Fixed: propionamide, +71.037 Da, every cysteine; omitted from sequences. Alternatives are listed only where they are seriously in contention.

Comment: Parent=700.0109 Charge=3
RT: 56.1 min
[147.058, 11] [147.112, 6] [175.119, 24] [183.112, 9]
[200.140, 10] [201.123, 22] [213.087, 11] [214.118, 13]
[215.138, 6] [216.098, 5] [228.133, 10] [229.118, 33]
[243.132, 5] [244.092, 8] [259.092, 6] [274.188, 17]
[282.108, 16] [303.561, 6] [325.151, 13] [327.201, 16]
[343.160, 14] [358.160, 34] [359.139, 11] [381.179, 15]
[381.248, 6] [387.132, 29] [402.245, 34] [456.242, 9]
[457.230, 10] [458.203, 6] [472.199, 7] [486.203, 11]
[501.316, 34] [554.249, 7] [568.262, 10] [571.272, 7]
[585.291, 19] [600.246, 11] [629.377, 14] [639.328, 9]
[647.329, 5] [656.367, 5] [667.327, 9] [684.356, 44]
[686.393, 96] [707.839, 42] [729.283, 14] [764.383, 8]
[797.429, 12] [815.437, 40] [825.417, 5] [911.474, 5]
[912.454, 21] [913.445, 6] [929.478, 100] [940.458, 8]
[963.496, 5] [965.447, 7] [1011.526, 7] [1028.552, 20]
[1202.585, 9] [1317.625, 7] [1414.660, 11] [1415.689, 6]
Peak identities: y1 175.119; internal NL-28 200.140; a2 201.123; internal PD 213.087; internal VN 214.118; internal NE-28 216.098; internal NL 228.133; b2 229.118; internal NE 244.092; internal EE 259.092; y2 274.188; internal EVN-18 325.151; internal VNL 327.201; internal EVN 343.160; b3 358.160; internal PDC 387.132; y3 402.245; y8-18^2+ 456.242; b4 457.230; internal PDCV 486.203; y4 501.316; b5-17 554.249; b5 571.272; internal PDCVN 600.246; y5 629.377; b6-17 667.327; b6 684.356; y6 686.393; y12^2+ 707.839; internal PDCVNE 729.283; y13^2+ 764.383; y7-18 797.429; y7 815.437; y8-18 911.474; y8-17 912.454; y8 929.478; y9-17 1011.526; y9 1028.552; y10 1202.585; y11 1317.625; y12 1414.660
Match: VEEVNLPDCVNEGQVQVR (99%)
Molecular formula: C87H144N26O32S
Backbone bonds with an ion: 16 of 17
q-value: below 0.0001
Protein match: Prostaglandin reductase 2 (PTGR2, Q32L99)
Residues: 25-42
Protein's organism: Bos taurus
Neutral mass: 2097.011 Da

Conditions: Sample source (organism): Bos taurus. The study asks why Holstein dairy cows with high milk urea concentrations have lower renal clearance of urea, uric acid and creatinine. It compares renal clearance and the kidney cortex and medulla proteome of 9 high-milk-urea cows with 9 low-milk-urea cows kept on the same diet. Experimental condition: strain: German Holstein; material: kidney cortex and medulla; medium: total mixed ration, 15% crude protein. Enzyme: trypsin. Which instrument? Q Exactive HF.